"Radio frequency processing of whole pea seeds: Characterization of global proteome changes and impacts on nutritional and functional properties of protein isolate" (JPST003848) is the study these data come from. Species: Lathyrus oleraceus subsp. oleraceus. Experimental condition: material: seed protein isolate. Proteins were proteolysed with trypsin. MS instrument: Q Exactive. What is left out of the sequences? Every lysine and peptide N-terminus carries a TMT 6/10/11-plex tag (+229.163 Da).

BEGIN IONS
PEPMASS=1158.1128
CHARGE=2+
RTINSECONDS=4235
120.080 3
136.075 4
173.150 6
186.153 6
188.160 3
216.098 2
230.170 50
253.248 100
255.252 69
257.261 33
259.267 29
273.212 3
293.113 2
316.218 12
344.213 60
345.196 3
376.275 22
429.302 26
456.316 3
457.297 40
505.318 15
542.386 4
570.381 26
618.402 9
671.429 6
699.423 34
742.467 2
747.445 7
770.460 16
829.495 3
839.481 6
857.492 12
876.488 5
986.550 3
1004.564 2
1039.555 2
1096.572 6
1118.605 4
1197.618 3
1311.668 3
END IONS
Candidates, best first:
* NILEASFNTGYEEIEK: 75%
* something unlisted: 25%
Peak annotations: 376.275 y1, 505.318 y2, 618.402 y3, 747.445 y4, 876.488 y5, 1039.555 y6, 1096.572 y7, 1197.618 y8, 1311.668 y9, 344.213 b1, 457.297 b2, 570.381 b3, 699.423 b4, 770.460 b5, 857.492 b6, 1004.564 b7, 1118.605 b8, 839.481 b6-H2O, 986.550 b7-H2O, 316.218 a1, 429.302 a2, 542.386 a3, 671.429 a4, 742.467 a5, 829.495 a6, 216.098 int. NT, 293.113 int. YE, 120.080 immonium F, 136.075 immonium Y, 230.170 cleaved tag